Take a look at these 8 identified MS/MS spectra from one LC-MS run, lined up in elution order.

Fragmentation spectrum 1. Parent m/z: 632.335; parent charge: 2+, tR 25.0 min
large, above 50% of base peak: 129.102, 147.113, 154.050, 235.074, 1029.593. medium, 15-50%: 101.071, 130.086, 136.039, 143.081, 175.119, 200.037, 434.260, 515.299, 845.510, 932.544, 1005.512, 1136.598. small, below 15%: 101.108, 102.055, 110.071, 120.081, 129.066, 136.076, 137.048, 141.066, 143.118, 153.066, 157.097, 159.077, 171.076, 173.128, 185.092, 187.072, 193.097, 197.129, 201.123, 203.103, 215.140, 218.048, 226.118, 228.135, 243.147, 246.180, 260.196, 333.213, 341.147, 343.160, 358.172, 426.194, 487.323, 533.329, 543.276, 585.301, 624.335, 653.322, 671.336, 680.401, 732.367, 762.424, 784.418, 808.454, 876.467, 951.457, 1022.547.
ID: SM[Oxidation]PSGTTVQIVK [0.99]
Backbone bonds with an ion: 6 of 11
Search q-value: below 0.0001
Assigned peaks:
101.071  Imm-Q
101.108  Imm-K
129.102  y1-H2O
130.086  y1-NH3
147.113  y1
171.076  b2-CH4SO
235.074  b2
246.180  y2
343.160  int. PSGT
487.323  y4
515.299  y10++
543.276  int. PSGTTV
845.510  y8
932.544  y9
1029.593  y10
Looks chimeric with: KNDVQFVTSVK (2+, m/z 632.85): b2 243.147, y3 333.213, b3 358.172, y4 434.260, y5 533.329, b5 585.301, y6 680.401, b6 732.367, y7 808.454, y9 1022.547, y10 1136.598

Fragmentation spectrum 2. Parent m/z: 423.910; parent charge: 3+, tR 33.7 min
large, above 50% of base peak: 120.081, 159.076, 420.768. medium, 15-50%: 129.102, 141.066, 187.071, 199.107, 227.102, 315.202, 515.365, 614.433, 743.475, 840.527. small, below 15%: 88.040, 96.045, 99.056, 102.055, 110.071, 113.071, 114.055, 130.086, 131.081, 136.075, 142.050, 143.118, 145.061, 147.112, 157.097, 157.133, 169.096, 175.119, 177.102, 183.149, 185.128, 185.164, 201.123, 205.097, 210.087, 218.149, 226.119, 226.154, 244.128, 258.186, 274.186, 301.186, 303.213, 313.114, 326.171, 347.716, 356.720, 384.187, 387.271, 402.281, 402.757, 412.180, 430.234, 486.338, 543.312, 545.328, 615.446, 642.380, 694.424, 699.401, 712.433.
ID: DASGVPEVLVRK [0.99]
Backbone bonds with an ion: 8 of 11
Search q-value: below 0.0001
Assigned peaks:
88.040  a1
102.055  Imm-E
129.102  y1-H2O
130.086  y1-NH3
145.061  int. SG
147.112  y1
157.097  int. GV
159.076  a2
187.071  b2
199.107  int. PE-CO
226.119  int. SGV-H2O
227.102  int. PE
244.128  int. SGV
258.186  y4++
303.213  y2
313.114  b4-H2O
326.171  int. VPE
402.281  y3
412.180  b5-H2O
420.768  y7++
515.365  y4
614.433  y5
694.424  int. PEVLVR
743.475  y6
840.527  y7

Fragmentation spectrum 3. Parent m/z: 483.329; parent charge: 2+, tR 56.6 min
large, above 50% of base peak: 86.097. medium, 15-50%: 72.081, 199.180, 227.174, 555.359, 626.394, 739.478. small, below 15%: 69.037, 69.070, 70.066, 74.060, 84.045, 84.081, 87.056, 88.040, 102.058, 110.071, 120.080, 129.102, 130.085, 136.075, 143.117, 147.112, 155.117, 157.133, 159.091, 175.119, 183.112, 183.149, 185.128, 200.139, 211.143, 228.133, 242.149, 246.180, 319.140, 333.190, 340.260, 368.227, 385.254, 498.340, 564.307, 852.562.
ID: IILAGLPIR [0.99]
Backbone bonds with an ion: 7 of 8
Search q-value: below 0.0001
Assigned peaks:
70.066  Imm-P
86.097  Imm-L/I
157.133  int. LA-CO
175.119  y1
183.149  int. LP-CO
185.128  int. LA
199.180  a2
211.143  int. LP
227.174  b2
242.149  int. LAG
340.260  b3
368.227  y3-NH3
385.254  y3
498.340  y4
555.359  y5
626.394  y6
739.478  y7
852.562  y8

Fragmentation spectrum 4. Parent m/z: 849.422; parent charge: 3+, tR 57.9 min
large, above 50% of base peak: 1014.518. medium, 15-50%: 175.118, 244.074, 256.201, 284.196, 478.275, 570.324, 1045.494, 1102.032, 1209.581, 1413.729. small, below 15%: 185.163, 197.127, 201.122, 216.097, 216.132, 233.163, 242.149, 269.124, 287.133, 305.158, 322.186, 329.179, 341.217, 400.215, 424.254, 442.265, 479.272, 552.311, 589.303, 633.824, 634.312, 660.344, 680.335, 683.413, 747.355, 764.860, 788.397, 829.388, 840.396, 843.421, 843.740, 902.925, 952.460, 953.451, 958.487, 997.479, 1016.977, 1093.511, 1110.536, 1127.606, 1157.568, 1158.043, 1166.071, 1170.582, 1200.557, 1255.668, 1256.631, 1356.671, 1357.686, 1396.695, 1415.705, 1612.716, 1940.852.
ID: KSQLGEVFEFDRTSLESDGVFR [0.99]
Backbone bonds with an ion: 15 of 21
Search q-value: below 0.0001
Assigned peaks:
175.118  y1
216.132  b2
305.158  y2-NH3
322.186  y2
329.179  int. SQL
478.275  y4
633.824  y11++
680.335  y6
764.860  y13++
829.388  y14++
843.421  prec-H2O+++
843.740  prec-NH3+++
902.925  y15++
952.460  y16++
1016.977  y17++
1045.494  y18++
1093.511  y10-NH3
1102.032  y19++
1110.536  y10
1166.071  y20++
1200.557  y21-H2O++
1209.581  y21++

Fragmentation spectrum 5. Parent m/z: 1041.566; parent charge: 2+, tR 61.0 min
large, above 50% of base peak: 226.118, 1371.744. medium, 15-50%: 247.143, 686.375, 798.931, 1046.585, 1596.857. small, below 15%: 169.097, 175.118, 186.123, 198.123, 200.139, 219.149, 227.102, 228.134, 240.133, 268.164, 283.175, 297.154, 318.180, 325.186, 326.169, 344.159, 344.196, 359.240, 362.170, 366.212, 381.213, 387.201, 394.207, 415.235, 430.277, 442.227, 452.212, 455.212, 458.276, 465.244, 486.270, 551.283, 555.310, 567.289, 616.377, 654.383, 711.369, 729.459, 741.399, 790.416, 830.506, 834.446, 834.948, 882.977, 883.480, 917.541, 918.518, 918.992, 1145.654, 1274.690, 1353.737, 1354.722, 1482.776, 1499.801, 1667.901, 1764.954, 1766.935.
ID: VFAPAPQPEVESTISVAALR [0.99]
Backbone bonds with an ion: 16 of 19
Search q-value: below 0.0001
Assigned peaks:
169.097  int. AP
175.118  y1
198.123  int. PQ-CO
219.149  a2
226.118  int. PQ
227.102  int. PE
240.133  int. APA
247.143  b2
297.154  int. APQ
318.180  b3
326.169  int. PEV
359.240  y3
387.201  int. FAPA
394.207  int. PAPQ
415.235  b4
430.277  y4
452.212  int. PQPE
455.212  int. PEVE
458.276  a5
486.270  b5
551.283  int. PQPEV
616.377  y6
686.375  y13++
729.459  y7
741.399  y14-H2O++
790.416  b8-H2O
798.931  y15++
830.506  y8
834.446  y16++
834.948  y16++ 13C
882.977  y17++
883.480  y17++ 13C
917.541  y9
1046.585  y10
1145.654  y11
1274.690  y12
1353.737  y13-H2O
1354.722  y13-NH3
1371.744  y13
1482.776  y14-NH3
1499.801  y14
1596.857  y15
1667.901  y16
1764.954  y17

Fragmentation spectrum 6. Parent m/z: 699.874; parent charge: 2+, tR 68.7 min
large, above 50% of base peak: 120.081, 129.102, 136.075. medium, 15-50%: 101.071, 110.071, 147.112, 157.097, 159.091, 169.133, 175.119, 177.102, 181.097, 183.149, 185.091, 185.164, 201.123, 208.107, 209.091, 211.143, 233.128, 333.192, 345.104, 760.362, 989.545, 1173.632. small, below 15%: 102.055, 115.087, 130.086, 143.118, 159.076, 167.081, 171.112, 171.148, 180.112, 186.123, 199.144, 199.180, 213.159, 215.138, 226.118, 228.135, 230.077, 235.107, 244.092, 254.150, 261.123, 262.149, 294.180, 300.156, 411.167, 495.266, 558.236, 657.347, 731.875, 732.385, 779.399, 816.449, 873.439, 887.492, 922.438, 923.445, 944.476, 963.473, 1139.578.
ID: QPPSPLFDALWK [0.90]
Backbone bonds with an ion: 5 of 11
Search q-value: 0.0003
Assigned peaks:
101.071  a1
120.081  Imm-F
129.102  y1-H2O
130.086  y1-NH3
147.112  y1
159.091  Imm-W
208.107  b2-H2O
209.091  b2-NH3
226.118  b2
300.156  int. DAL
333.192  y2
779.399  y6
989.545  y8
1173.632  y10

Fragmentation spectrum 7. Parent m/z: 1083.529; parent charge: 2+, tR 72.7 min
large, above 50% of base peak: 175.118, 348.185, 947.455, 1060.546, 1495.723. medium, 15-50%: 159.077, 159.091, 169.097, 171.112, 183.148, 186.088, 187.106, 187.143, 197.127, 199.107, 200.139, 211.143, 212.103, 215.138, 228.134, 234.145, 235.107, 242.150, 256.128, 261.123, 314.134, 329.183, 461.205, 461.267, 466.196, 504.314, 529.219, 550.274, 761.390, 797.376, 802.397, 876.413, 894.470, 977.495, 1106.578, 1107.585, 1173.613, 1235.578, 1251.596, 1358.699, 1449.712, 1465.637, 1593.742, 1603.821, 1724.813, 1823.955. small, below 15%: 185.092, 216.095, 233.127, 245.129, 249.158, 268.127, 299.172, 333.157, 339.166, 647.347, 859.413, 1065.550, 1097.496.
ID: SSVSDAGGFGQILADNWINSK [0.99]
Backbone bonds with an ion: 10 of 20
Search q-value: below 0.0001
Assigned peaks:
159.091  Imm-W
186.088  int. AGG
234.145  y2
256.128  b3-H2O
299.172  int. GQI
348.185  y3
461.267  y4
529.219  b6-H2O
647.347  y5
761.390  y6
876.413  y7
947.455  y8
1060.546  y9
1173.613  y10
1358.699  y12

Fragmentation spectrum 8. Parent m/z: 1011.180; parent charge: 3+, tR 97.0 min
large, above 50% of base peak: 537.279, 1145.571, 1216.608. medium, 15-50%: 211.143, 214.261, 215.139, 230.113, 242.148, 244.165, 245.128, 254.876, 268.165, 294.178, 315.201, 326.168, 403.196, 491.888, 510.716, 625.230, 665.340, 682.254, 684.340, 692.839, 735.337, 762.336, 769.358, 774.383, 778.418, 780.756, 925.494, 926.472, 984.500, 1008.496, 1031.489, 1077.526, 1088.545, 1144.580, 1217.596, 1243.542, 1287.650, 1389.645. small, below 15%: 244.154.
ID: QIIAEEGAM[Oxidation]ALTTGLGATAAGYFIQGWFK [0.90]
Backbone bonds with an ion: 11 of 28
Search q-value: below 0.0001
Assigned peaks:
230.113  int. GAT
242.148  b2
294.178  y2
403.196  int. AM[Oxidation]AL
537.279  y4
665.340  y5
684.340  b6
778.418  y6
925.494  y7
1088.545  y8
1145.571  y9
1216.608  y10
1287.650  y11

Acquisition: This one is from Phaeodactylum tricornutum. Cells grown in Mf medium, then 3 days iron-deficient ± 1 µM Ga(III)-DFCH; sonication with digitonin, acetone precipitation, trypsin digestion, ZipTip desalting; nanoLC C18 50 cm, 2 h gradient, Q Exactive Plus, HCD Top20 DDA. Sample details: material: cells. Digestion of the proteins employed trypsin. Spectrometer: Q Exactive Plus.